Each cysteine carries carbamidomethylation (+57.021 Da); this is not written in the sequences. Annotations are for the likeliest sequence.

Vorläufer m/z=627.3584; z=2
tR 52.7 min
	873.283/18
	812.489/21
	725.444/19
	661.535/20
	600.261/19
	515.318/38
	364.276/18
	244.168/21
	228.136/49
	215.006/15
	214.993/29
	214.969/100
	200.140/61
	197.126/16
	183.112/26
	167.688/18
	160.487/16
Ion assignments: [(515.318, "y5"), (725.444, "y7 +PL"), (812.489, "y8 +S"), (228.136, "b2 +NL"), (200.140, "a2")]
Best hit: NLDVSPLPSLAK
P(correct): 90%
Theoretical neutral mass: 1252.7027 Da
Mass error: -0.4 ppm
Bonds covered: 4 of 11
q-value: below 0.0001
Taxon: Mycobacterium tuberculosis
Order not fixed by the main ion series: N1-L2, D3-V4, P6-L7, P8-K12

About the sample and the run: This sample is of Mycobacterium tuberculosis origin. Experimental condition: material: cells; medium: Middlebrook 7H9 with OADC; extract: whole-cell lysate, in-gel trypsin digest. Cleavage enzyme: trypsin. Note that the instrument was Q Exactive.